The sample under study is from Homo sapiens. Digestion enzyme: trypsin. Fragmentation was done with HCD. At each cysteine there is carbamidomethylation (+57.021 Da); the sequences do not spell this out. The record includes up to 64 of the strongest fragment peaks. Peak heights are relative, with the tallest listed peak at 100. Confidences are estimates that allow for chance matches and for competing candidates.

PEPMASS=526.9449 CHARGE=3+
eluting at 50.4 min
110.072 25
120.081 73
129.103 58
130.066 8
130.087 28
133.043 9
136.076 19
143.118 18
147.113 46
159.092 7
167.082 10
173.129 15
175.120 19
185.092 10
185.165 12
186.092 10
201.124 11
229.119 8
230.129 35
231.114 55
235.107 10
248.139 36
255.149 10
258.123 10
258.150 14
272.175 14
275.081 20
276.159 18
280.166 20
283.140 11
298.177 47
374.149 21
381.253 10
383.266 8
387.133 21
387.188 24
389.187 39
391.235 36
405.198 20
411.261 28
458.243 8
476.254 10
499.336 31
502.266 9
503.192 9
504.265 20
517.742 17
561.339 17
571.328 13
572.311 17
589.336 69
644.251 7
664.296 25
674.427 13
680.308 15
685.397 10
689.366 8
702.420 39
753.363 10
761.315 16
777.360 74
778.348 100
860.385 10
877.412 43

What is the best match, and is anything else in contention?
KYPSIIVNCVEEK
Certainty: firm, 99%
Alternatives: none in contention

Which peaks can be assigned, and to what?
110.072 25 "n/a"
120.081 73 "n/a"
129.103 58 "y1-H2O"
130.066 8 "y2-NH3++"
130.087 28 "y1-NH3"
133.043 9 "immonium C(cam)"
136.076 19 "immonium Y"
143.118 18 "n/a"
147.113 46 "y1"
159.092 7 "n/a"
167.082 10 "n/a"
173.129 15 "n/a"
175.120 19 "n/a"
185.092 10 "n/a"
185.165 12 "n/a"
186.092 10 "n/a"
201.124 11 "n/a"
229.119 8 "n/a"
230.129 35 "n/a"
231.114 55 "n/a"
235.107 10 "n/a"
248.139 36 "n/a"
255.149 10 "n/a"
258.123 10 "n/a"
258.150 14 "y2-H2O"
272.175 14 "n/a"
275.081 20 "n/a"
276.159 18 "y2"
280.166 20 "PSI-H2O internal"
283.140 11 "n/a"
298.177 47 "PSI internal"
374.149 21 "VNC internal"
381.253 10 "n/a"
383.266 8 "n/a"
387.133 21 "n/a"
387.188 24 "y3-H2O"
389.187 39 "n/a"
391.235 36 "n/a"
405.198 20 "y3"
411.261 28 "PSII internal"
458.243 8 "b4-H2O"
476.254 10 "b4"
499.336 31 "n/a"
502.266 9 "n/a"
503.192 9 "NCVE internal"
504.265 20 "y4"
517.742 17 "n/a"
561.339 17 "a5"
571.328 13 "b5-H2O"
572.311 17 "b5-NH3"
589.336 69 "b5"
644.251 7 "n/a"
664.296 25 "y5"
674.427 13 "a6"
680.308 15 "n/a"
685.397 10 "b6-NH3"
689.366 8 "n/a"
702.420 39 "b6"
753.363 10 "n/a"
761.315 16 "y6-NH3"
777.360 74 "n/a"
778.348 100 "y6"
860.385 10 "y7-NH3"
877.412 43 "y7"

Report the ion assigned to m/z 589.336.
Identity of m/z 589.336: b5 - the first 5 residues (KYPSI), charge 1+.

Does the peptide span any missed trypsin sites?
missed=1; after K1.

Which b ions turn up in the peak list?
b4, b5 and b6.